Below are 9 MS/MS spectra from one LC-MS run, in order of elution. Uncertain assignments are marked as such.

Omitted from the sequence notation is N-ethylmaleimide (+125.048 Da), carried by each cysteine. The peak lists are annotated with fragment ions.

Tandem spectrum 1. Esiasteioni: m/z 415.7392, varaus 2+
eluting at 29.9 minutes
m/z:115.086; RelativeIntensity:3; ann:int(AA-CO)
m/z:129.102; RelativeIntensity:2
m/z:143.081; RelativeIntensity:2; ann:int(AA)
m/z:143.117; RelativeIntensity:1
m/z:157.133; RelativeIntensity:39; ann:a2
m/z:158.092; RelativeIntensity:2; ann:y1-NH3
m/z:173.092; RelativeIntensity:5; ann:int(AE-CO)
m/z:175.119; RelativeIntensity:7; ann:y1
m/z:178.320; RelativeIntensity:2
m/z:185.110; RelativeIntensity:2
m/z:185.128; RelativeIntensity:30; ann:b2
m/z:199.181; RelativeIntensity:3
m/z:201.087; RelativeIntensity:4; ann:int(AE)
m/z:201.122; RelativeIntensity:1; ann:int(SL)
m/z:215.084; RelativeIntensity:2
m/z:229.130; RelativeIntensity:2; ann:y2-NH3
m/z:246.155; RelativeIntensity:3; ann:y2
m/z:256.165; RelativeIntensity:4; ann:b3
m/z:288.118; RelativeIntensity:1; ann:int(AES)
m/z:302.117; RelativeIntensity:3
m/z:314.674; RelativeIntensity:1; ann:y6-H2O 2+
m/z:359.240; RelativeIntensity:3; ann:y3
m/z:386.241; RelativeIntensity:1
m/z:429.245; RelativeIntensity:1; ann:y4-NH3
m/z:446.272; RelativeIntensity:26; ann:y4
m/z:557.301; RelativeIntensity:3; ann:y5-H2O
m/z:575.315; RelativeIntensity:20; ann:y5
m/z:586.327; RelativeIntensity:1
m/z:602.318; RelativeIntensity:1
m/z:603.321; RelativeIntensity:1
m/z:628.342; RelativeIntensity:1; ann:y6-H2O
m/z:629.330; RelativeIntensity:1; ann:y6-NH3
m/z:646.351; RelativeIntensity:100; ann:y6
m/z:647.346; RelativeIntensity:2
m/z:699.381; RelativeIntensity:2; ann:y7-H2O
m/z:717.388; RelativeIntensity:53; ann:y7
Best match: LAAESLAR
Estimated probability: 99%

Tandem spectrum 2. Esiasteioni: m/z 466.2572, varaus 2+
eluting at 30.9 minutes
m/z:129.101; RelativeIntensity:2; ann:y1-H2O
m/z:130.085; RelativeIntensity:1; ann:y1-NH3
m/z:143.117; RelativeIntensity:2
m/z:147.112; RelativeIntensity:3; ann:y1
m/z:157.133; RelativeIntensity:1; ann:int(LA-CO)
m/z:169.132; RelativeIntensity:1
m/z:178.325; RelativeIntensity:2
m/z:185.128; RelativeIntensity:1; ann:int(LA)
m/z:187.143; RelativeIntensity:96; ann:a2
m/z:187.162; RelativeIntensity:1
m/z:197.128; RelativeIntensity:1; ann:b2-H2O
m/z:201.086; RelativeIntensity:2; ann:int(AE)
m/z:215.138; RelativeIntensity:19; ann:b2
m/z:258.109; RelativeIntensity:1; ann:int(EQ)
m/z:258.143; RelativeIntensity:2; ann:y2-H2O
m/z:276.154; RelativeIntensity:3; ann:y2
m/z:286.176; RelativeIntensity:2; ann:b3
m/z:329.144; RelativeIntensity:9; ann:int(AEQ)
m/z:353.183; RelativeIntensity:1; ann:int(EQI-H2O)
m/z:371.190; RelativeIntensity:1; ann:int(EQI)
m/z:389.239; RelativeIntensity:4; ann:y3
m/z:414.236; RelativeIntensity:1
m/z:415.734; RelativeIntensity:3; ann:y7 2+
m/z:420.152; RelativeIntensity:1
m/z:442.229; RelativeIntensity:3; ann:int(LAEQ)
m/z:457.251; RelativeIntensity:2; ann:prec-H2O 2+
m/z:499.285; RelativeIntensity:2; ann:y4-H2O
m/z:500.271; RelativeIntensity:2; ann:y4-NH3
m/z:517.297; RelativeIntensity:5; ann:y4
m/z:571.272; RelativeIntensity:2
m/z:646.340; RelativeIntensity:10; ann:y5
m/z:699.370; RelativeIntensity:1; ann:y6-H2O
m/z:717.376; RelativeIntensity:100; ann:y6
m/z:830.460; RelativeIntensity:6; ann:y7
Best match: TLAEQIEK
Estimated probability: 99%

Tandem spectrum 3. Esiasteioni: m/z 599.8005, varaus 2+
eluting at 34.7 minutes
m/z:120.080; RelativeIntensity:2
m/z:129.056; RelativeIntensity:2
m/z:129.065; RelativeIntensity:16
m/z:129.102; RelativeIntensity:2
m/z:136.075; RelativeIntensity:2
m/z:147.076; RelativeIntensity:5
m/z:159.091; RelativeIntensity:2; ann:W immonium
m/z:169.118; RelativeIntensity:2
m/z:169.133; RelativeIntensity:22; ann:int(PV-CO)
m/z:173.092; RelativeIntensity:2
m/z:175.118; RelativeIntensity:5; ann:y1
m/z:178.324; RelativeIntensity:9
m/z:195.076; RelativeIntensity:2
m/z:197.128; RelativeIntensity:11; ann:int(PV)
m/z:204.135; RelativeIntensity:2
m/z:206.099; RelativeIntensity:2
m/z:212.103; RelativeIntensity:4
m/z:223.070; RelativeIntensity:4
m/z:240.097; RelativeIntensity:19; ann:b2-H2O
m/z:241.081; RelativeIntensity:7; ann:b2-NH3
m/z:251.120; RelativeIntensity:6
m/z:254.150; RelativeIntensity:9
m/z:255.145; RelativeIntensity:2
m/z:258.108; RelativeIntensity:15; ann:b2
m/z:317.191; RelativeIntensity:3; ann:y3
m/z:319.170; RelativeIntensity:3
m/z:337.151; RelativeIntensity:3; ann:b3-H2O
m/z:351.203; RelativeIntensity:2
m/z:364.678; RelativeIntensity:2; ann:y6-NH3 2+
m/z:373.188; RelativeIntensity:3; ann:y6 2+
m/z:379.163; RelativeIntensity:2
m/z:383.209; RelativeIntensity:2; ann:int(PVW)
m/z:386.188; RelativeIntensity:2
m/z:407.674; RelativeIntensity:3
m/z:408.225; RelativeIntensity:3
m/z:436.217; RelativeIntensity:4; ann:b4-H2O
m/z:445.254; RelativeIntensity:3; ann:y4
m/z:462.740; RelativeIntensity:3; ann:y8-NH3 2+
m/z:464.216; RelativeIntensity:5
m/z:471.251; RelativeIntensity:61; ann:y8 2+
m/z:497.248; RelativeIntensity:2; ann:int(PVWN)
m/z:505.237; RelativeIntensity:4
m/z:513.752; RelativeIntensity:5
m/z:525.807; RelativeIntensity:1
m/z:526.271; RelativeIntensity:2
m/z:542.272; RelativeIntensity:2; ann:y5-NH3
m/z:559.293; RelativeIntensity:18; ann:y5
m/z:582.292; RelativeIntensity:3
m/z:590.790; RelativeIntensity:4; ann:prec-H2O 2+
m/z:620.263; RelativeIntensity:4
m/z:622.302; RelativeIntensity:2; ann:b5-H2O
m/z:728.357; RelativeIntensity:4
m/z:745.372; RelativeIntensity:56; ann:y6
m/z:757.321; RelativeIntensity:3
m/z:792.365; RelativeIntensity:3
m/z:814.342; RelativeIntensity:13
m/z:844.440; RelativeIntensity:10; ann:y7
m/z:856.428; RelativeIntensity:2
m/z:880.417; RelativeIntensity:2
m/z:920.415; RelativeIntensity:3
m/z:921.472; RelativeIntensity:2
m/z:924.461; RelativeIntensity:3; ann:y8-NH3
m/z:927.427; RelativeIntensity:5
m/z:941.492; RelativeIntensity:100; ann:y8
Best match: EQPVWNQAAR
Estimated probability: 99%

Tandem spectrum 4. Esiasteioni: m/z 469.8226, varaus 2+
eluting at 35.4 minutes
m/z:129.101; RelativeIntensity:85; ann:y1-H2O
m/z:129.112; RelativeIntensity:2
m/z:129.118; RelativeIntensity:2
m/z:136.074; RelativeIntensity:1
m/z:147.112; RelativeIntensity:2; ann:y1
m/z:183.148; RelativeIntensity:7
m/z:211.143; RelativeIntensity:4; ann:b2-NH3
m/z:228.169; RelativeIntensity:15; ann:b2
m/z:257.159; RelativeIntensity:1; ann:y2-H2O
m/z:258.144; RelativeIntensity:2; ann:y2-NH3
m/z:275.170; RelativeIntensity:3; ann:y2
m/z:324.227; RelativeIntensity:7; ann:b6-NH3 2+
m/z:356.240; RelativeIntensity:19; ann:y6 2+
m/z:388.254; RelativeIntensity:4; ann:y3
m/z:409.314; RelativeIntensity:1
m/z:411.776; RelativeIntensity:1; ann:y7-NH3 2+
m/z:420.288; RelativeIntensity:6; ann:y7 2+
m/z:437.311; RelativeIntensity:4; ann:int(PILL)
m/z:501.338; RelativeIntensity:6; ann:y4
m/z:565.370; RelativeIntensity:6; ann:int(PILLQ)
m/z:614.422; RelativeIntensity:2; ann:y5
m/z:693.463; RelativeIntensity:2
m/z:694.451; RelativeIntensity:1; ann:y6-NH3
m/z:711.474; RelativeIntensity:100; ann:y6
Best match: VKPILLQK
Estimated probability: 99%

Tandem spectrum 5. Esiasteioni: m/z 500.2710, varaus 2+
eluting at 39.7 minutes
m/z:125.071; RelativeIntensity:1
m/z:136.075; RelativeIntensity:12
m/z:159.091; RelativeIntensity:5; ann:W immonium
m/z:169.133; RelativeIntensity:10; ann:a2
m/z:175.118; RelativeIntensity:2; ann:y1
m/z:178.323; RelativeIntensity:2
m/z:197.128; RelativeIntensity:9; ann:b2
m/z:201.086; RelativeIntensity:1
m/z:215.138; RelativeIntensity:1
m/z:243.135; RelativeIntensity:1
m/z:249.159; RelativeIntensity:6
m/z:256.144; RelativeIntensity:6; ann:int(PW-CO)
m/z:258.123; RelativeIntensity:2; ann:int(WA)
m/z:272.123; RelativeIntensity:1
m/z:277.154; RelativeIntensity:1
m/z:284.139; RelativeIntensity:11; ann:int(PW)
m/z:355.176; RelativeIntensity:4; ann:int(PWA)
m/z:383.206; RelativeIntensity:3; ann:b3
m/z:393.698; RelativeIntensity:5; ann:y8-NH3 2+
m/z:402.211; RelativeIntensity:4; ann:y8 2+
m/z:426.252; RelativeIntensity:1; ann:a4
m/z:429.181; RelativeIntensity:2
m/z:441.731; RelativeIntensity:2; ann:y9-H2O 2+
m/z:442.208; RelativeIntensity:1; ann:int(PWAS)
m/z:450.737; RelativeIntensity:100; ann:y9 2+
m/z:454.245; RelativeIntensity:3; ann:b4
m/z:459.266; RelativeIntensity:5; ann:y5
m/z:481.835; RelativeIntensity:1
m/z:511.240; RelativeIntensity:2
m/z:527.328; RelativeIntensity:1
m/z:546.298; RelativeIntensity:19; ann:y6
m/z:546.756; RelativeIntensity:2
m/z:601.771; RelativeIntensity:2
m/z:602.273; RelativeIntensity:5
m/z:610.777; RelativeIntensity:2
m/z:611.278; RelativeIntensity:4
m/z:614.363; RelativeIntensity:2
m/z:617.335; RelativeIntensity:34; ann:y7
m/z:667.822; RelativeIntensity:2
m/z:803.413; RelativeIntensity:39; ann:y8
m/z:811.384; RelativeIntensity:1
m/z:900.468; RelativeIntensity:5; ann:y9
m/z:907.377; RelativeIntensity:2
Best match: VPWASGGVAR
Estimated probability: 99%

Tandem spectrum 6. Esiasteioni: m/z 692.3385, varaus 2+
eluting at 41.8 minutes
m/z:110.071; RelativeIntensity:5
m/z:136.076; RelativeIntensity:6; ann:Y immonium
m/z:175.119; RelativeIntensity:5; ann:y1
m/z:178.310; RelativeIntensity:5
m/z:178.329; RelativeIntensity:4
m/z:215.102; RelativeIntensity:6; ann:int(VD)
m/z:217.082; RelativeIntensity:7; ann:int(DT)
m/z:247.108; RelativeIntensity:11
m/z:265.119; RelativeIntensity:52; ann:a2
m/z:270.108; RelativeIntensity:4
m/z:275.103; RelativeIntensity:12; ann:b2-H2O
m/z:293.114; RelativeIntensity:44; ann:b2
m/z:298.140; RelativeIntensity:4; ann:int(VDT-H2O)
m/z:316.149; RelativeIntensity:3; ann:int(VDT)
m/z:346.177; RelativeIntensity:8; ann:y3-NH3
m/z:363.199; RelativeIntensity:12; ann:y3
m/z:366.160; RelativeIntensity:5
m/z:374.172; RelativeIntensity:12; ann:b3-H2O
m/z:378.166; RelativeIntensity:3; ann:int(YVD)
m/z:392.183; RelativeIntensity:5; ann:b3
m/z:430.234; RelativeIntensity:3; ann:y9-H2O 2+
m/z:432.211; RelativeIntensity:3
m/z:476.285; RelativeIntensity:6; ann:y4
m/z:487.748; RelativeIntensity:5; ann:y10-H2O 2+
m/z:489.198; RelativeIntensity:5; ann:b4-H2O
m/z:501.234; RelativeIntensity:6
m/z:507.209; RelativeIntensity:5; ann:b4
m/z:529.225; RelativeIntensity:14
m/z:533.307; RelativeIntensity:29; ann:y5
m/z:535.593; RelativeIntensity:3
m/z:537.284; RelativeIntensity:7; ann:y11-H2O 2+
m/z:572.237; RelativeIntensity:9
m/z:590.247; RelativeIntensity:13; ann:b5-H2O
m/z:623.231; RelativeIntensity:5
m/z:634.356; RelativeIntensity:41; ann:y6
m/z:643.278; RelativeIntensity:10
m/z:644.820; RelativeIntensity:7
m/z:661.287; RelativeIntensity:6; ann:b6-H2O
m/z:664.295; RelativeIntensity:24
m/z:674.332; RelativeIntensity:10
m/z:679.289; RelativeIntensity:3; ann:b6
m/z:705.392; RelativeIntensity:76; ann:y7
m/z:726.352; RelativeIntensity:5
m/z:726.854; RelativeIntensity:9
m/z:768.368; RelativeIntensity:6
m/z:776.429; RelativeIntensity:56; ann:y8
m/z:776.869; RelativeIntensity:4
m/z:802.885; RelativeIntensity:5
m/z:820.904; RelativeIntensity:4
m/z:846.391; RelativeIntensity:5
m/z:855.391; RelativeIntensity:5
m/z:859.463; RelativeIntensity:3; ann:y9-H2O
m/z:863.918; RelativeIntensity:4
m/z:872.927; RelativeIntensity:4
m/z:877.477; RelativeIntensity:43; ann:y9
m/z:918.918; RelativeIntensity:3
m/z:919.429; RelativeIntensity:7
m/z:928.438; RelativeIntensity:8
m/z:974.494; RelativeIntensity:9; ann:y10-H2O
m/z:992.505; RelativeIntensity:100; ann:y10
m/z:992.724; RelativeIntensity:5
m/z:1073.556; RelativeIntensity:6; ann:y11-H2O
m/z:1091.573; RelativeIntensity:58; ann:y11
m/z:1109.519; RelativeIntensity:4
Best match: EYVDTAATGLSTR
Estimated probability: 99%

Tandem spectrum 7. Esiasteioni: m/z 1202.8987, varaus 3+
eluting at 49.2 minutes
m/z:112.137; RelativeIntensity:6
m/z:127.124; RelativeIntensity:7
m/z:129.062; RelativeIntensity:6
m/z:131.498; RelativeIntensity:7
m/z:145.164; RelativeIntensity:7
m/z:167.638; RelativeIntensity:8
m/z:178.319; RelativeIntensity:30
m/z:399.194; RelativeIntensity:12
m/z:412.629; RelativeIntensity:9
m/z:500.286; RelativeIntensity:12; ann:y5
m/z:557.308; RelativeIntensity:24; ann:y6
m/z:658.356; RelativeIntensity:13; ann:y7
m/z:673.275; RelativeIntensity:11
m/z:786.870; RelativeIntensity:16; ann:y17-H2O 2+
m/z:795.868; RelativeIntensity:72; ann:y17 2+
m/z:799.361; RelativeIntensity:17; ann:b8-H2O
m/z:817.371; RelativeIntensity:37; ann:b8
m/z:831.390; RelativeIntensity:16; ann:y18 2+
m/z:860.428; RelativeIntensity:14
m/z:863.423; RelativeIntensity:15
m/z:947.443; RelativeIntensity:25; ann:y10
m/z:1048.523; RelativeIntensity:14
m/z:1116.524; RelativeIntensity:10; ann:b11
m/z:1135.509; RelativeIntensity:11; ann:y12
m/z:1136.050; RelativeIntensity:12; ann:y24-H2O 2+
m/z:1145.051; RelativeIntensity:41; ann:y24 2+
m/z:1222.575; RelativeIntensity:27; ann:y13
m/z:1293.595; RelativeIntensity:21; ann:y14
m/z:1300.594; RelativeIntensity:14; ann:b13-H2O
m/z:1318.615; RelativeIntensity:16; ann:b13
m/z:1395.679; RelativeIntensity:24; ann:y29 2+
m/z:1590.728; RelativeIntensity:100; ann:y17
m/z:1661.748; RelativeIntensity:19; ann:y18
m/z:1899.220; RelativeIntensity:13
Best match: SAQSSLDQPTTTTPQSITTAPAEASSTSSDTGPAGQK
Estimated probability: 90%

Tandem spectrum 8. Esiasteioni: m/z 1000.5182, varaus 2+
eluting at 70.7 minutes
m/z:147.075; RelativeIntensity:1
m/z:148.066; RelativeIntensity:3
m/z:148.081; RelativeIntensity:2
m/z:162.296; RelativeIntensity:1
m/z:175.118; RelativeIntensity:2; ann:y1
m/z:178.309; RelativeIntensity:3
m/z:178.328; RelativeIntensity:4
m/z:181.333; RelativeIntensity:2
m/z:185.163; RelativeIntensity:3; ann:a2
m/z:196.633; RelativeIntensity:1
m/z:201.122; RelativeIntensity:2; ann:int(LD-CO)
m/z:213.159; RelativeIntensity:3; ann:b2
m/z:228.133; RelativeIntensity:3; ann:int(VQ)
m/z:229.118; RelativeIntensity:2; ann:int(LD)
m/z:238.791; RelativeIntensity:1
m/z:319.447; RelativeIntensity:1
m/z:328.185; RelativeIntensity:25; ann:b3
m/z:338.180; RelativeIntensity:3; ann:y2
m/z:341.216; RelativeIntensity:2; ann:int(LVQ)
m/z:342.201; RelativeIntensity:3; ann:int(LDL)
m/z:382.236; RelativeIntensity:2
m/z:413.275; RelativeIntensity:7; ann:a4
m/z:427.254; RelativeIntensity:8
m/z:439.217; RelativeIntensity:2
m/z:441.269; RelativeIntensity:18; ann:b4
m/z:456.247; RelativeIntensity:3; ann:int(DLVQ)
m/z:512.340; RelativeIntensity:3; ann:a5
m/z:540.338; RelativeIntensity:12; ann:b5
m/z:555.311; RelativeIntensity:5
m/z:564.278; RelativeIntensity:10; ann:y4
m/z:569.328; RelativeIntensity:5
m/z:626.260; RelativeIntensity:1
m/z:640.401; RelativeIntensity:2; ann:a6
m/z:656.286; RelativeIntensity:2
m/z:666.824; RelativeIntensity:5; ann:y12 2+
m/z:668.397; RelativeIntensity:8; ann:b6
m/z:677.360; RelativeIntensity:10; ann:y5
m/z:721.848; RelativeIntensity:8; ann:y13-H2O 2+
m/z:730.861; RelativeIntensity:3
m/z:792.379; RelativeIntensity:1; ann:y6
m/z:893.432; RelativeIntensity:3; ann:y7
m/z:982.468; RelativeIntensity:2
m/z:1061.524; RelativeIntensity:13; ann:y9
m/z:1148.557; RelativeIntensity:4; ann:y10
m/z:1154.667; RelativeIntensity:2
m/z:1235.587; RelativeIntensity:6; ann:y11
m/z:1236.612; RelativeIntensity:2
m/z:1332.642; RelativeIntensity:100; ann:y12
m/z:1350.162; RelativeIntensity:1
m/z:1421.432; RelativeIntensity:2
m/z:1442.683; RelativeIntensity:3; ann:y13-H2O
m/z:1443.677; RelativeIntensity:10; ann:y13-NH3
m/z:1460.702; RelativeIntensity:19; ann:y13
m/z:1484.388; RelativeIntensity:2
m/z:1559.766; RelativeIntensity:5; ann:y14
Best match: VLDLVQPSSPATDLPEYR
Estimated probability: 99%

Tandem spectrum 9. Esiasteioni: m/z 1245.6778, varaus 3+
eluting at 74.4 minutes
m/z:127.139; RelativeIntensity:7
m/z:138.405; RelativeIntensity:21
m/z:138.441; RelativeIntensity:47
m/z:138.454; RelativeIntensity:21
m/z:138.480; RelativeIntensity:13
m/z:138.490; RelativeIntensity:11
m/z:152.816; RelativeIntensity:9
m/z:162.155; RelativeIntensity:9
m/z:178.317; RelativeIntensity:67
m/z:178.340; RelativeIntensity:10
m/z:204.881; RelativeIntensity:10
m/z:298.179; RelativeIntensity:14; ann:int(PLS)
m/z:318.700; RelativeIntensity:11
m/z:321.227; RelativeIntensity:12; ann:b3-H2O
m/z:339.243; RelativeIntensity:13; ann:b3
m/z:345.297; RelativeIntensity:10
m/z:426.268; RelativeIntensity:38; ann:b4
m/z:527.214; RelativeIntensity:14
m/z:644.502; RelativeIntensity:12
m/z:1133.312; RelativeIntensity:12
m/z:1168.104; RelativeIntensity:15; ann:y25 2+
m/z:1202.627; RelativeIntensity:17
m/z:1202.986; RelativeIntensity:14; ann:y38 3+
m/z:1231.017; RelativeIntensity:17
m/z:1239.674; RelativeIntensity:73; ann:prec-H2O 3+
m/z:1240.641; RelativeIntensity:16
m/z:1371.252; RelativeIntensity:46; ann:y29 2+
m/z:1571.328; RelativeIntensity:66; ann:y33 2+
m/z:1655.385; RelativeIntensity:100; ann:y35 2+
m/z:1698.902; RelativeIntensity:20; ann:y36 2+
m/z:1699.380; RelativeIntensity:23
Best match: KPLSPAPAMTPPLVGLGGSRPSTPGGTLLSTPPATSAPR
Estimated probability: 60%
Could also be: none of these, probability 40%

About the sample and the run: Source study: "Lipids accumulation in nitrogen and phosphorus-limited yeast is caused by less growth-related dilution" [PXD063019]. Species listed for the study: Yarrowia lipolytica and Rhodotorula toruloides. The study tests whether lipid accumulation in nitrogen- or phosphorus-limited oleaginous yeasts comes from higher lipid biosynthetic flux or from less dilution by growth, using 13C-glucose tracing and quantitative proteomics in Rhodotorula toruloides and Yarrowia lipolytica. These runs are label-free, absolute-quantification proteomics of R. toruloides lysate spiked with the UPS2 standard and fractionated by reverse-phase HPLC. Experimental condition: strain: IFO0880; material: cells; method: label-free data-dependent acquisition, Orbitrap Fusion Lumos. The proteins underwent trypsin digestion. Acquired with HCD fragmentation.